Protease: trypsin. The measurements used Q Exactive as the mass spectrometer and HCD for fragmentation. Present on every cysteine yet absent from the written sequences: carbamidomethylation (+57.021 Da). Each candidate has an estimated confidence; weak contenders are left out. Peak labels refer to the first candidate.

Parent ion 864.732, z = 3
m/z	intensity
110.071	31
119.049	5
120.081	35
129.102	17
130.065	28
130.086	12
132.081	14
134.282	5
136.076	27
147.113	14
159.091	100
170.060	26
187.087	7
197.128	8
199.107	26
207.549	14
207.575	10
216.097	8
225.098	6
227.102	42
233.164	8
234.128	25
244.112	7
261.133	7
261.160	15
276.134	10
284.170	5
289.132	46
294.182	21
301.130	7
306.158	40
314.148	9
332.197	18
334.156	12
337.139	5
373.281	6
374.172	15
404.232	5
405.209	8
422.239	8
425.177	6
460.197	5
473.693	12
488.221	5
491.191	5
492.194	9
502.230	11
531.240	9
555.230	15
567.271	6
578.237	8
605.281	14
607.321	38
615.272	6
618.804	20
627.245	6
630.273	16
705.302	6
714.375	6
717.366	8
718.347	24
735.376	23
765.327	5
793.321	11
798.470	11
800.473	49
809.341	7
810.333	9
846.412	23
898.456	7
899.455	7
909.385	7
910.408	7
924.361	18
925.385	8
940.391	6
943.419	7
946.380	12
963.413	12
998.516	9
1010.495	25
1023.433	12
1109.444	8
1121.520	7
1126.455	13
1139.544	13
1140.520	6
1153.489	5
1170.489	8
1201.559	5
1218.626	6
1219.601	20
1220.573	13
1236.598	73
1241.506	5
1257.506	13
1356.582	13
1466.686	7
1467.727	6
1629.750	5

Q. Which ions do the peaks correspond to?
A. 110.071 -> immonium H; 120.081 -> immonium F; 129.102 -> y1-H2O; 130.086 -> y1-NH3; 136.076 -> immonium Y; 147.113 -> y1; 159.091 -> immonium W; 197.128 -> int. VP; 199.107 -> int. PE-CO; 216.097 -> int. NT; 227.102 -> int. PE; 276.134 -> int. FQ; 294.182 -> y2; 301.130 -> int. YH; 306.158 -> a2; 334.156 -> b2; 374.172 -> int. PEF; 405.209 -> y3-NH3; 422.239 -> y3; 473.693 -> b7-NH3++; 502.230 -> int. PEFQ; 531.240 -> b4-H2O; 555.230 -> b8-NH3++; 578.237 -> int. NYHY; 607.321 -> y5; 618.804 -> y10++; 718.347 -> y6-NH3; 735.376 -> y6; 809.341 -> b6-NH3; 846.412 -> y7-NH3; 946.380 -> b7-NH3; 963.413 -> b7; 1010.495 -> y8; 1109.444 -> b8-NH3; 1121.520 -> y9-H2O; 1126.455 -> b8; 1139.544 -> y9; 1236.598 -> y10; 1257.506 -> b9; 1356.582 -> b10; 1466.686 -> y12; 1629.750 -> y13

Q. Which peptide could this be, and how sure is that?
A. WFNTNYHYMVPEFQQGQQFK
Certainty: confident, 99%